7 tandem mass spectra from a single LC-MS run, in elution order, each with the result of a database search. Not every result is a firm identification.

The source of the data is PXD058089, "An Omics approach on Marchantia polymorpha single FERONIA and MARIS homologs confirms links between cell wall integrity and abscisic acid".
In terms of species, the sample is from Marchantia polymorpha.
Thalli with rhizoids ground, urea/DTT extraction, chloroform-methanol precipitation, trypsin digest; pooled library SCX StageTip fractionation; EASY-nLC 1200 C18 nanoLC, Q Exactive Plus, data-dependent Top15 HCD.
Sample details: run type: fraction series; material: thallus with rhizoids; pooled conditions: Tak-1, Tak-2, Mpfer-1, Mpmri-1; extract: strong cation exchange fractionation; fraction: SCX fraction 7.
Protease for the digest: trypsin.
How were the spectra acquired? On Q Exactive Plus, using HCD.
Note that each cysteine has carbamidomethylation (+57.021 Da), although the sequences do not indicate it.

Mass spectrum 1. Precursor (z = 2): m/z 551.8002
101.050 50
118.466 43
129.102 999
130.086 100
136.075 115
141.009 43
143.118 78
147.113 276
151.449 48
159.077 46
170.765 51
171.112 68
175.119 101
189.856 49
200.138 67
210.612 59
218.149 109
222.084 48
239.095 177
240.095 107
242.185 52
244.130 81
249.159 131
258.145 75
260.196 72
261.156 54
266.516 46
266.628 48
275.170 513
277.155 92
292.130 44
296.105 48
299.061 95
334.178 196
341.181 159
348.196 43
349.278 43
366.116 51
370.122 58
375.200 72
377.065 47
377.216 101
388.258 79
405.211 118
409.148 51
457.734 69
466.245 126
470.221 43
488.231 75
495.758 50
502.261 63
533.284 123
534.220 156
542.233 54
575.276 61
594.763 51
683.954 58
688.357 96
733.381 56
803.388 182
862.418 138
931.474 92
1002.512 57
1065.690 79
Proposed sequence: VAKDLAENNK via the M+1 peak
Match confidence: very strong, 99%
Also possible: -
Theoretical neutral mass: 1100.5826 Da
Neutral mass: 1101.586 Da (M+1 peak)
Peak labels:
101.050 50 none
118.466 43 none
129.102 999 y1-H2O+
130.086 100 y1-NH3+
136.075 115 none
141.009 43 none
143.118 78 a2+
147.113 276 y1+
151.449 48 none
159.077 46 none
170.765 51 none
171.112 68 b2+
175.119 101 none
189.856 49 none
200.138 67 none
210.612 59 none
218.149 109 none
222.084 48 none
239.095 177 none
240.095 107 none
242.185 52 none
244.130 81 y2-NH3+
249.159 131 none
258.145 75 none
260.196 72 none
261.156 54 y2+
266.516 46 none
266.628 48 none
275.170 513 none
277.155 92 none
292.130 44 none
296.105 48 none
299.061 95 none
334.178 196 none
341.181 159 none
348.196 43 none
349.278 43 none
366.116 51 none
370.122 58 none
375.200 72 y3+
377.065 47 none
377.216 101 none
388.258 79 none
405.211 118 none
409.148 51 none
457.734 69 y8-NH3++
466.245 126 y8++
470.221 43 none
488.231 75 none
495.758 50 none
502.261 63 none
533.284 123 none
534.220 156 none
542.233 54 none
575.276 61 y5+
594.763 51 none
683.954 58 none
688.357 96 y6+
733.381 56 none
803.388 182 y7+
862.418 138 none
931.474 92 y8+
1002.512 57 y9+
1065.690 79 none

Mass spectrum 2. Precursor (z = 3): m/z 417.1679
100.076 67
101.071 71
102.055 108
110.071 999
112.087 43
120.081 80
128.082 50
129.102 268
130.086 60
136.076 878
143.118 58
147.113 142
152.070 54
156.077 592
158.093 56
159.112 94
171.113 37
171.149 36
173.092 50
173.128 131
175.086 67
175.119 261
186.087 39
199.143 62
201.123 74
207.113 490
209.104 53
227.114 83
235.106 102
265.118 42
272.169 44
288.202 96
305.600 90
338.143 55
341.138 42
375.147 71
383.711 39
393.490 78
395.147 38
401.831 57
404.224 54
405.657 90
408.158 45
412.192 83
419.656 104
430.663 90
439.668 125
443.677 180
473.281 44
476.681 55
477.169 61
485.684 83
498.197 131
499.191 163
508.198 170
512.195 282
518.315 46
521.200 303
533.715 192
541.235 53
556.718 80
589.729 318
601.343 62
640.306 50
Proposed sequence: unassigned
Neutral mass: 1248.482 Da

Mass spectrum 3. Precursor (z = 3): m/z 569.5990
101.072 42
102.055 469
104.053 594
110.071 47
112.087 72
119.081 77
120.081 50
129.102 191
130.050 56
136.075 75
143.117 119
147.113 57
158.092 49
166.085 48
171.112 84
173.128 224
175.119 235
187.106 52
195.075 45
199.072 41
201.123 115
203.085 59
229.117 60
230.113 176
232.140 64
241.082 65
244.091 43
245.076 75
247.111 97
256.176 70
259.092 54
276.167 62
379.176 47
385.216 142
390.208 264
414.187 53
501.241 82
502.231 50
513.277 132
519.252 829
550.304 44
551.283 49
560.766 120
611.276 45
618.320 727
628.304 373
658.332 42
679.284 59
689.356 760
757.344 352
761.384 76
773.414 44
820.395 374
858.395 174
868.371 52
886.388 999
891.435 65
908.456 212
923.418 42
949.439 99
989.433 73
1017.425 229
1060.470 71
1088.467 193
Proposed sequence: RVEQDEEMAVENTR via the M+1 peak
Match confidence: very strong, 99%
Also possible: -
Theoretical neutral mass: 1704.7737 Da
Neutral mass: 1705.775 Da (M+1 peak)
Peak labels:
101.072 42 imm Q
102.055 469 imm E
104.053 594 imm M
110.071 47 none
112.087 72 imm R-NH3
119.081 77 none
120.081 50 b2-NH3++
129.102 191 none
130.050 56 none
136.075 75 none
143.117 119 int(AV-CO)
147.113 57 none
158.092 49 y1-NH3+
166.085 48 none
171.112 84 int(AV)
173.128 224 none
175.119 235 y1+
187.106 52 none
195.075 45 none
199.072 41 none
201.123 115 int(VE-CO)
203.085 59 int(MA)
229.117 60 int(VE)
230.113 176 none
232.140 64 none
241.082 65 int(EE-H2O)
244.091 43 int(QD)
245.076 75 int(DE)
247.111 97 none
256.176 70 b2+
259.092 54 int(EE)
276.167 62 y2+
379.176 47 b6++
385.216 142 b3+
390.208 264 y3+
414.187 53 none
501.241 82 y4-H2O+
502.231 50 none
513.277 132 b4+
519.252 829 y4+
550.304 44 none
551.283 49 none
560.766 120 none
611.276 45 b5-NH3+
618.320 727 y5+
628.304 373 b5+
658.332 42 none
679.284 59 none
689.356 760 y6+
757.344 352 b6+
761.384 76 none
773.414 44 none
820.395 374 y7+
858.395 174 a7+
868.371 52 b7-H2O+
886.388 999 b7+
891.435 65 none
908.456 212 none
923.418 42 none
949.439 99 y8+
989.433 73 a8+
1017.425 229 b8+
1060.470 71 y9-H2O+
1088.467 193 b9+

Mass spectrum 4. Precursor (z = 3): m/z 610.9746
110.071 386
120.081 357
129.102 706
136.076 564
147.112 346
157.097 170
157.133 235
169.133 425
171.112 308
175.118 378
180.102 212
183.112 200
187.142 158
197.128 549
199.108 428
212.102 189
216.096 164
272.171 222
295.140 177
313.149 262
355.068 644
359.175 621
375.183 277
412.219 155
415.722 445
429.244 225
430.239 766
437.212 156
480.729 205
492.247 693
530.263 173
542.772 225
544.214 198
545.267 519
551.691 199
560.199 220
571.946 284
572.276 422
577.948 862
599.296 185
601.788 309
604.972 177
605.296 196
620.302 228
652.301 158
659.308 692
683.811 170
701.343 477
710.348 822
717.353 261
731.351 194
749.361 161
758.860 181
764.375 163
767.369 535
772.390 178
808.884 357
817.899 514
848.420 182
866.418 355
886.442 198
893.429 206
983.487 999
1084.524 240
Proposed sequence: VPTNPTHTPNLNN[Deamidated]ASPR
Match confidence: very strong, 99%
Also possible: -
Theoretical neutral mass: 1829.9020 Da
Precursor mass error: -0.0 ppm
Neutral mass: 1829.902 Da
Peak labels:
110.071 386 imm H
120.081 357 none
129.102 706 none
136.076 564 none
147.112 346 none
157.097 170 none
157.133 235 none
169.133 425 a2+
171.112 308 int(PT-CO)
175.118 378 y1+
180.102 212 none
183.112 200 none
187.142 158 none
197.128 549 b2+
199.108 428 int(PT)
212.102 189 int(NP)
216.096 164 int(TN)
272.171 222 y2+
295.140 177 int(PTN-H2O)
313.149 262 int(PTN)
355.068 644 none
359.175 621 none
375.183 277 none
412.219 155 b4+
415.722 445 none
429.244 225 none
430.239 766 y4+
437.212 156 int(PTHT)
480.729 205 none
492.247 693 y9++
530.263 173 b10++
542.772 225 y10++
544.214 198 none
545.267 519 y5+
551.691 199 none
560.199 220 none
571.946 284 none
572.276 422 none
577.948 862 y16+++
599.296 185 none
601.788 309 none
604.972 177 p-H2O+++
605.296 196 p-NH3+++
620.302 228 none
652.301 158 none
659.308 692 y6+
683.811 170 none
701.343 477 b13++
710.348 822 y13++
717.353 261 none
731.351 194 none
749.361 161 none
758.860 181 y14-NH3++
764.375 163 none
767.369 535 y14++
772.390 178 y7+
808.884 357 y15-H2O++
817.899 514 y15++
848.420 182 b8+
866.418 355 y16++
886.442 198 y8+
893.429 206 none
983.487 999 y9+
1084.524 240 y10+

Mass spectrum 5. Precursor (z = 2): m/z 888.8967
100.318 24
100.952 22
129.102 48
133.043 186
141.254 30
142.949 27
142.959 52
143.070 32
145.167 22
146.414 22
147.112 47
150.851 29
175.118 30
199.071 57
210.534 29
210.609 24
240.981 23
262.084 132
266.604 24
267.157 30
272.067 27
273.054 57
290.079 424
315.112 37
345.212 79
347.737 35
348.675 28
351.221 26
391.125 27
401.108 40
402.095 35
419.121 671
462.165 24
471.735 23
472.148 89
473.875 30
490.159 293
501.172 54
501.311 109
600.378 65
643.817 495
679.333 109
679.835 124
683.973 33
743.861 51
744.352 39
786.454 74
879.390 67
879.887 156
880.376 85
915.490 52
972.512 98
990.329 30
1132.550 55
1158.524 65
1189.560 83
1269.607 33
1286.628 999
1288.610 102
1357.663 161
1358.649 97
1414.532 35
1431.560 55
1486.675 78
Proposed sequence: CEEAPGCGEWVRPTK via the M+1 peak
Match confidence: very strong, 99%
Also possible: -
Theoretical neutral mass: 1774.7767 Da
Neutral mass: 1775.779 Da (M+1 peak)
Peak labels:
100.318 24 none
100.952 22 none
129.102 48 y1-H2O+
133.043 186 a1+
141.254 30 none
142.949 27 none
142.959 52 none
143.070 32 none
145.167 22 none
146.414 22 none
147.112 47 y1+
150.851 29 none
175.118 30 none
199.071 57 none
210.534 29 none
210.609 24 none
240.981 23 none
262.084 132 a2+
266.604 24 none
267.157 30 none
272.067 27 b2-H2O+
273.054 57 none
290.079 424 b2+
315.112 37 int(PGC)
345.212 79 y3+
347.737 35 none
348.675 28 none
351.221 26 none
391.125 27 a3+
401.108 40 b3-H2O+
402.095 35 none
419.121 671 b3+
462.165 24 a4+
471.735 23 none
472.148 89 b4-H2O+
473.875 30 none
490.159 293 b4+
501.172 54 int(PGCGE)
501.311 109 y4+
600.378 65 y5+
643.817 495 y11++
679.333 109 y12++
679.835 124 y12++ iso1
683.973 33 none
743.861 51 y13++
744.352 39 none
786.454 74 y6+
879.390 67 p-H2O++
879.887 156 p-NH3++
880.376 85 none
915.490 52 y7+
972.512 98 y8+
990.329 30 b9+
1132.550 55 y9+
1158.524 65 none
1189.560 83 y10+
1269.607 33 y11-NH3+
1286.628 999 y11+
1288.610 102 none
1357.663 161 y12+
1358.649 97 none
1414.532 35 b12-NH3+
1431.560 55 b12+
1486.675 78 none

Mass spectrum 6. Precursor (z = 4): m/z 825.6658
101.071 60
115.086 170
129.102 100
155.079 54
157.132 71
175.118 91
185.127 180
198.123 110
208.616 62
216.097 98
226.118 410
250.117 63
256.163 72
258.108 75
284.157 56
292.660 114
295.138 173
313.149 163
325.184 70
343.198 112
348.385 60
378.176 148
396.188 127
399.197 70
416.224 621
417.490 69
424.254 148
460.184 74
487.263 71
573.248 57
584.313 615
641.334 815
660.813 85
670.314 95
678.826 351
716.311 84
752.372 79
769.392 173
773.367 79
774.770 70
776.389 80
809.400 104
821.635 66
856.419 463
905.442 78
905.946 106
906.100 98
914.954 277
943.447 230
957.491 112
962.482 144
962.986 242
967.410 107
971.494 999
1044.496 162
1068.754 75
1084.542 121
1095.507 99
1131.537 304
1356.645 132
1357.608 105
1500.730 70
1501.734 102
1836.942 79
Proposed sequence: ALASVSGKDEKPM[Oxidation]SQPSVLPQSTSSQGPAPSGR via the M+2 peak
Match confidence: strong, 85%
Also possible: -
Theoretical neutral mass: 3296.6307 Da
Neutral mass: 3298.634 Da (M+2 peak)
Peak labels:
101.071 60 imm Q
115.086 170 none
129.102 100 none
155.079 54 int(GP)
157.132 71 a2+
175.118 91 y1+
185.127 180 b2+
198.123 110 int(QP-CO)
208.616 62 y4++
216.097 98 int(SQ)
226.118 410 int(QP)
250.117 63 none
256.163 72 b3+
258.108 75 none
284.157 56 int(PSV)
292.660 114 y6++
295.138 173 int(SQP-H2O)
313.149 163 int(SQP)
325.184 70 b4-H2O+
343.198 112 b4+
348.385 60 none
378.176 148 none
396.188 127 none
399.197 70 y4-NH3+
416.224 621 y4+
417.490 69 none
424.254 148 b5-H2O+
460.184 74 int(PM[Oxidation]SQ)
487.263 71 y5+
573.248 57 none
584.313 615 y6+
641.334 815 y7+
660.813 85 none
670.314 95 y14-NH3++
678.826 351 y14++
716.311 84 none
752.372 79 y8-NH3+
769.392 173 y8+
773.367 79 none
774.770 70 none
776.389 80 y16-NH3++
809.400 104 none
821.635 66 none
856.419 463 y9+
905.442 78 b27+++
905.946 106 b18-H2O++
906.100 98 none
914.954 277 b18++
943.447 230 y10+
957.491 112 none
962.482 144 b19-H2O++
962.986 242 b19-NH3++
967.410 107 none
971.494 999 b19++
1044.496 162 y11+
1068.754 75 none
1084.542 121 none
1095.507 99 none
1131.537 304 y12+
1356.645 132 y14+
1357.608 105 none
1500.730 70 none
1501.734 102 none
1836.942 79 none

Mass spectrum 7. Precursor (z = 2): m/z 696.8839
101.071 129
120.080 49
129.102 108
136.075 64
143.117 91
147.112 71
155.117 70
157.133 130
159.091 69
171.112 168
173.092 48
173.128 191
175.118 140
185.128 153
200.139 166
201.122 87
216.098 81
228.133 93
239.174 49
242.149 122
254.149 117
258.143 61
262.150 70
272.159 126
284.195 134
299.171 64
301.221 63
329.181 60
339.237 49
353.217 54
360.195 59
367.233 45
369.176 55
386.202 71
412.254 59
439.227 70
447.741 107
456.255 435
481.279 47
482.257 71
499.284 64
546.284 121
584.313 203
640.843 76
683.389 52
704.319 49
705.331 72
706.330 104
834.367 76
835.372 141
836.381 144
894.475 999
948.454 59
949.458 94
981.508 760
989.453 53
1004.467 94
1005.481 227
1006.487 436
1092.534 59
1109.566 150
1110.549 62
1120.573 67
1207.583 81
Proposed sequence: LGLQSPNVQPSPR
Match confidence: very strong, 99%
Also possible: -
Theoretical neutral mass: 1391.7521 Da
Precursor mass error: +0.8 ppm
Protein match: SMP domain-containing protein (AXG93_4010s1020, A0A176VJZ6)
Residues: 169-181
Neutral mass: 1391.753 Da
Peak labels:
101.071 129 imm Q
120.080 49 none
129.102 108 none
136.075 64 none
143.117 91 a2+
147.112 71 none
155.117 70 none
157.133 130 none
159.091 69 none
171.112 168 b2+
173.092 48 none
173.128 191 none
175.118 140 y1+
185.128 153 none
200.139 166 int(VQ-CO)
201.122 87 none
216.098 81 int(QS)
228.133 93 int(VQ)
239.174 49 none
242.149 122 int(LQ)
254.149 117 none
258.143 61 none
262.150 70 none
272.159 126 none
284.195 134 b3+
299.171 64 int(GLQ)
301.221 63 none
329.181 60 int(LQS)
339.237 49 none
353.217 54 none
360.195 59 none
367.233 45 none
369.176 55 none
386.202 71 int(GLQS)
412.254 59 b4+
439.227 70 y4-NH3+
447.741 107 y8++
456.255 435 y4+
481.279 47 b5-H2O+
482.257 71 b5-NH3+
499.284 64 b5+
546.284 121 y10-H2O++
584.313 203 y5+
640.843 76 none
683.389 52 none
704.319 49 none
705.331 72 none
706.330 104 none
834.367 76 none
835.372 141 none
836.381 144 none
894.475 999 y8+
948.454 59 none
949.458 94 none
981.508 760 y9+
989.453 53 none
1004.467 94 none
1005.481 227 none
1006.487 436 none
1092.534 59 y10-NH3+
1109.566 150 y10+
1110.549 62 none
1120.573 67 none
1207.583 81 none